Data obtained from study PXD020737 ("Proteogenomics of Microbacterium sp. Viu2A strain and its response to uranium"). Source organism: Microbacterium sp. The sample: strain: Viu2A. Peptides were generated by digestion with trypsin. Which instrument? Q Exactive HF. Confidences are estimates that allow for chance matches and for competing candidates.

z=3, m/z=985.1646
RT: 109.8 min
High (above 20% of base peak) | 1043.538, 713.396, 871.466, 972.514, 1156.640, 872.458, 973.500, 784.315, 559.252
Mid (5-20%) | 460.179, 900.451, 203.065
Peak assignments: {"559.252": "b5+", "713.396": "y6+", "871.466": "y8+", "872.458": "a8+", "900.451": "b8+", "972.514": "y9+", "1156.640": "y11+"}
Putative peptide: SADWVIDLGPEGGSGGGQIIATGTPEQIAR via the M+1 peak - very likely
Modified residues: none; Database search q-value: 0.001; Observed mass: 2952.472 Da (M+1 peak); Residues the ladder does not order: S1-V5, I6-L8, G9-I19, I20-A21, G23-T24, P25-R30